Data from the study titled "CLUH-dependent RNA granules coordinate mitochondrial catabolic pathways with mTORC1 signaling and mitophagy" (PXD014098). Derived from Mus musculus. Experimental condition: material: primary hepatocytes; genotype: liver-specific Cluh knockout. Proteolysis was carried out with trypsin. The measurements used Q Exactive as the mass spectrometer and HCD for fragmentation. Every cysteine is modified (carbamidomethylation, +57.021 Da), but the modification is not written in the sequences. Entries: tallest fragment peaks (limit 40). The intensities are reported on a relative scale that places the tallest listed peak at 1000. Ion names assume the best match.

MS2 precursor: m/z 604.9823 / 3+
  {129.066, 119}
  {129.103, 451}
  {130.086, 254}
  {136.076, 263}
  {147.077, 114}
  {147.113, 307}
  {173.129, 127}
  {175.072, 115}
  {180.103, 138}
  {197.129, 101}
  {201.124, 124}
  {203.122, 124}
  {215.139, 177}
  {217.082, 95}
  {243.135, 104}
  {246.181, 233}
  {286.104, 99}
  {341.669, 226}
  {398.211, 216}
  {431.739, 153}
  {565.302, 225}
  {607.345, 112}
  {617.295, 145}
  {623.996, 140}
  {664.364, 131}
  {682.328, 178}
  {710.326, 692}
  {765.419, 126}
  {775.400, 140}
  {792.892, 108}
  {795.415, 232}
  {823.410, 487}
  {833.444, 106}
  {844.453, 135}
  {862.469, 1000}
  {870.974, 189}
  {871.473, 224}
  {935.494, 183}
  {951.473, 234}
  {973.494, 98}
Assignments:
129.103	y1-H2O
130.086	y1-NH3
136.076	imm(Y)
147.113	y1
173.129	int TV-CO
201.124	int TV
246.181	y2
431.739	y8++
565.302	y5
617.295	int PTVFGD
664.364	y6
682.328	a6
710.326	b6
765.419	y7
795.415	a7
823.410	b7
844.453	y8-H2O
862.469	y8
951.473	b8
973.494	y9-NH3
Peptide: ADRGYFIQPTVFGDVK
How sure: 99%
Molecular formula: C84H125N21O24; Theoretical neutral mass: 1811.9206 Da; Error: +2.4 ppm; Explained intensity: 66%; Bonds covered: 8 of 15; Protein match: Aldehyde dehydrogenase, mitochondrial (Aldh2, P47738); Position in protein: 394-409; Species: Mus musculus